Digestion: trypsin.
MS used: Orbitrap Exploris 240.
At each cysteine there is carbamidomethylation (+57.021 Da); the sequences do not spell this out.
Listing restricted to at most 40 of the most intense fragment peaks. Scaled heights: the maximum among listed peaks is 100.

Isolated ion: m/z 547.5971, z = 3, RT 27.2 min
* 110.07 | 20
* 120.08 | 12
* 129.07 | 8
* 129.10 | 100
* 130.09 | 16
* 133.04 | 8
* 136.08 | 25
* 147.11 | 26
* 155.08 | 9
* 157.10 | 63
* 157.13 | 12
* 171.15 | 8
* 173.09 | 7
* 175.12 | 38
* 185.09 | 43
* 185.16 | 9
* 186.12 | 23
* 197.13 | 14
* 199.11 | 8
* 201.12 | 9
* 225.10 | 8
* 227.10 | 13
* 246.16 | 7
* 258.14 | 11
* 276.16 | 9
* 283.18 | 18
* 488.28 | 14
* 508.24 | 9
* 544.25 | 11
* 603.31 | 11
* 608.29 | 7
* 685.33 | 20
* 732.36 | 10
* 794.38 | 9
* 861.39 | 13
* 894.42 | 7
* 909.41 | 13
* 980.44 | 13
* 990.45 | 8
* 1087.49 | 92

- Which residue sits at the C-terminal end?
  Arginine (R)

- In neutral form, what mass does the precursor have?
  Taking the proton mass 1.00728 off the m/z and then multiplying by 3 gives 1639.769 Da.

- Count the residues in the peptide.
  15 residues.

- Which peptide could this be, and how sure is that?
  SPSPGKPEEEDELAR 99%

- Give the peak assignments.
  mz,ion
155.08,internal PG
157.10,a2+
175.12,y1+
185.09,b2+
186.12,internal GK
199.11,internal PE-CO
227.10,internal PE
246.16,y2+
283.18,internal PGK
488.28,y4+
544.25,y9++
603.31,y5+
685.33,y12++
732.36,y6+
861.39,y7+
990.45,y8+
1087.49,y9+

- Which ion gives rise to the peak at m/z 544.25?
  Peak m/z 544.25 -> y9++: the last 9 residues (PEEEDELAR), charge 2+.

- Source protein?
  Oxygen-dependent coproporphyrinogen-III oxidase, mitochondrial (CPOX, G1SJZ8), residues 100 to 114.

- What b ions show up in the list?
  b2.

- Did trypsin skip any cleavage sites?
  None present.